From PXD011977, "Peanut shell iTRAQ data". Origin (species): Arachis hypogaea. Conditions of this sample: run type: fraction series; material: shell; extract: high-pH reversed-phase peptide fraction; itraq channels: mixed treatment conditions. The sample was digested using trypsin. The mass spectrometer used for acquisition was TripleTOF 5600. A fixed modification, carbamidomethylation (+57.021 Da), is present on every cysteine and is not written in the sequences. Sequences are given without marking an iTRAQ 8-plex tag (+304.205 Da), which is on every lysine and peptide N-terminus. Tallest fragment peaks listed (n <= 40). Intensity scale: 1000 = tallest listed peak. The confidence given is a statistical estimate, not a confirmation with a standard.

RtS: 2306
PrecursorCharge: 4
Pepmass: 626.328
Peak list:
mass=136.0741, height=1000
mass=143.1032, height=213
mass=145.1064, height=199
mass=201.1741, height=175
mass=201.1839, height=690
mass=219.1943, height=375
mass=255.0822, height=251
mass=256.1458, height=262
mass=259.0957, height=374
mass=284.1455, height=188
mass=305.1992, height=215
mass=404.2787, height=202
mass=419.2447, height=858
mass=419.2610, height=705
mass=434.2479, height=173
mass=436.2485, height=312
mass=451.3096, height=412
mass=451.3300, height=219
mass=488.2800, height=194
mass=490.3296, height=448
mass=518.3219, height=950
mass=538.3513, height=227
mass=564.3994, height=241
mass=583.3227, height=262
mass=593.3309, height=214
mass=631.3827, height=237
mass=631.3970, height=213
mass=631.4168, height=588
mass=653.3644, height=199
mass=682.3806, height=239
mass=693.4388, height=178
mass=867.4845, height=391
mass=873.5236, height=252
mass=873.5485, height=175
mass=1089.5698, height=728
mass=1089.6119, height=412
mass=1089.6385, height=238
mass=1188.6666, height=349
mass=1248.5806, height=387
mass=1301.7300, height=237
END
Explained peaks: {"136.0741": "immonium Y", "419.2610": "b1", "451.3096": "y1", "490.3296": "a2", "518.3219": "b2", "593.3309": "y2-H2O", "631.4168": "b3", "873.5236": "b5", "1248.5806": "y7"}
Plausible peptides:
  NVLLEFYAPWCGHCK - fairly high
Mods: only the fixed ones
Chemical formula: C101[13C]14H172N28[15N]2O28S2
Monoisotopic mass: 2501.2809 Da
Explained intensity: 35%
Backbone bonds with an ion: 6 of 14
Source protein: Protein disulfide-isomerase (Ahy_A07g033739, A0A445C9Y8)
Position in protein: 398-412
Taxon: Arachis hypogaea
Measured neutral mass: 2501.283 Da
Order not fixed by the main ion series: L4-E5, F6-A8, P9-C14